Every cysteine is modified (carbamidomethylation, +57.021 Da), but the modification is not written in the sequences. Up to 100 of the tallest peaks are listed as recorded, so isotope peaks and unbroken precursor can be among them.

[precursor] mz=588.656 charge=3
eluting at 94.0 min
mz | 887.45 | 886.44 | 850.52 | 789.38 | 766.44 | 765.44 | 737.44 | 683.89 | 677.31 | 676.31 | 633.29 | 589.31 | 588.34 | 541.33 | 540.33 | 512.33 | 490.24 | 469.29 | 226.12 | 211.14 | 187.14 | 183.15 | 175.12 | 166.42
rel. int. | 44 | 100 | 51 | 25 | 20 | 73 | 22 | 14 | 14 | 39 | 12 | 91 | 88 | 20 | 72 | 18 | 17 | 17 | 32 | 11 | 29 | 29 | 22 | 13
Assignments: 175.12: y1, 183.15: LP-CO internal, 211.14: LP internal, 226.12: PQ internal, 469.29: b4, 490.24: y3, 512.33: a5, 540.33: b5, 541.33: b5 13C, 676.31: y5, 677.31: y5 13C, 737.44: a7, 765.44: b7, 789.38: y6, 886.44: y7, 887.45: y7 13C
Possible peptides:
1. RLAQAPQLPLADEWR | 99%
PTMs: none; Theoretical neutral mass: 1762.9479 Da; Backbone bonds with an ion: 8 of 14; Precursor neutral mass: 1762.946 Da; Order taken from the database: R1-Q4, P6-Q7, A11-D12, E13-W14

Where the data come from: Derived from Cupriavidus metallidurans CH34. Recorded for this sample: medium: Tris-buffered mineral salt medium with sodium gluconate. The enzyme used for digestion was trypsin. Acquisition details: instrument Orbitrap Exploris 480, fragmentation HCD.